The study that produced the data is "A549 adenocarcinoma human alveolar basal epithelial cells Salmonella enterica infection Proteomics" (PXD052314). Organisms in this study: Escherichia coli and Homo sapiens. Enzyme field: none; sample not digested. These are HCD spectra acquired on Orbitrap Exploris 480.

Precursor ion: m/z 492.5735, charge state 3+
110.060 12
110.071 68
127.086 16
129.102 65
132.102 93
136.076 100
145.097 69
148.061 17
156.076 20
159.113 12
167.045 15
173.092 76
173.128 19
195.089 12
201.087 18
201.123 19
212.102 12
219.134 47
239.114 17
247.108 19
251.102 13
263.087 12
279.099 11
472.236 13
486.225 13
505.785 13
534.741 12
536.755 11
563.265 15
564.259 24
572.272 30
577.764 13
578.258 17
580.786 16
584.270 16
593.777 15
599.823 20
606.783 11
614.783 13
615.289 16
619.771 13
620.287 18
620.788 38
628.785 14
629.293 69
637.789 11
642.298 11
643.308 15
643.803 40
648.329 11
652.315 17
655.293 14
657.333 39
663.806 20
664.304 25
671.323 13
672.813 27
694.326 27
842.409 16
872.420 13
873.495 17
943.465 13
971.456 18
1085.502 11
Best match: ATGNDRKEAAENSL, probability 98%
Mods: none
Precursor mass error: -1.7 ppm
Explained intensity: 48%
Cleavages seen: 7 of 13
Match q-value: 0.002
Protein: 14-3-3 protein epsilon (YWHAE, P62258)
Fragment annotation:
mz,ion
132.102,y1 +L
219.134,y2 +S
652.315,y12++
173.092,b2 +AT
615.289,b6
872.420,b8 +KE
943.465,b9 +A
472.236,b9++
572.272,b11++ +AE
629.293,b12++ +N
672.813,b13++ +S
201.123,y2-H2O
643.308,y12-H2O++
643.803,y12-NH3++
694.326,y13-NH3++
212.102,b3-H2O
563.265,b11-H2O++
620.287,b12-H2O++
620.788,b12-NH3++
663.806,b13-H2O++
664.304,b13-NH3++
145.097,a2
201.087,internal EA